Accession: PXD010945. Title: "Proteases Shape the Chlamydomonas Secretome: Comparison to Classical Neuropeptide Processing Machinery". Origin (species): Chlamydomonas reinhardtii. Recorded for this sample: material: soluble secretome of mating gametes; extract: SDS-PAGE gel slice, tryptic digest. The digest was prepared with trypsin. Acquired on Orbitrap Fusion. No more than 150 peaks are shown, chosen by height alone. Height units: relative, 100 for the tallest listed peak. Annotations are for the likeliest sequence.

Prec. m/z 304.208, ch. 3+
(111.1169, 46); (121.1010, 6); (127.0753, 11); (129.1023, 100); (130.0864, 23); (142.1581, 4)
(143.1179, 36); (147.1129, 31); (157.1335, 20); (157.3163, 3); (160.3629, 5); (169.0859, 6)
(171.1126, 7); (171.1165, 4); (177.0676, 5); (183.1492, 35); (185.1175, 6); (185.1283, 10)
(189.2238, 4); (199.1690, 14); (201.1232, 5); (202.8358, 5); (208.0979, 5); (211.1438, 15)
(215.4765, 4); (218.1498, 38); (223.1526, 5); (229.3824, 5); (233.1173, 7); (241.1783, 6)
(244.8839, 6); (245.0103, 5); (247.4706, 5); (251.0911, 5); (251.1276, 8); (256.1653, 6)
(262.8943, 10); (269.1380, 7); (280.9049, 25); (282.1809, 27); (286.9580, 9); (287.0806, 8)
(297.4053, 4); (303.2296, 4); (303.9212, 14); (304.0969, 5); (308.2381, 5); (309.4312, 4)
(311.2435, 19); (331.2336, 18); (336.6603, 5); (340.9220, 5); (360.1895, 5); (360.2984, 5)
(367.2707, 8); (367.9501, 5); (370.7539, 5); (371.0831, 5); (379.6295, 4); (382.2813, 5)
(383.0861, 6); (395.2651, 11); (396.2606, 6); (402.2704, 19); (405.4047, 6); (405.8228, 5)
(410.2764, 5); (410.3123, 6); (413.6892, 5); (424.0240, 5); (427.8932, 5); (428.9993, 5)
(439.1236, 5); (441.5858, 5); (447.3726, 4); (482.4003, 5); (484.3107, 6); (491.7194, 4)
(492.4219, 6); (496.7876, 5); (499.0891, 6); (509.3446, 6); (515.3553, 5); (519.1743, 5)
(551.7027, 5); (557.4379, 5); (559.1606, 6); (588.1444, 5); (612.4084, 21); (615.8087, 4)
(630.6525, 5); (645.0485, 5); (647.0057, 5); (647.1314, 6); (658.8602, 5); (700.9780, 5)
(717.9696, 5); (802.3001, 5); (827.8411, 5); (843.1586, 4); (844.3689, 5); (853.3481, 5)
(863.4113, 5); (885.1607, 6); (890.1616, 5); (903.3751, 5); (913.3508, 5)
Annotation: 129.1023 y1-H2O, 218.1498 y2, 143.1179 a2, 147.1129 y1, 282.1809 b3-NH3, 130.0864 y1-NH3, 612.4084 y6, 402.2704 y4, 331.2336 y3, 395.2651 internal PIAL, 171.1126 b2, 396.2606 b4, 509.3446 b5, 256.1653 internal ALA, 410.2764 internal KPIA, 370.7539 y7²⁺, 515.3553 y5, 201.1232 y2-NH3
Best match: AVKPIALAK
Match confidence: 99%
Modified residues: none
Theoretical neutral mass: 909.6011 Da
Matched intensity: 37%
Bonds covered: 7 of 8
Source protein: dihydropyrimidine dehydrogenase (NADP(+)) (CHLRE_13g578750v5, A0A2K3D064)
Observed mass: 909.602 Da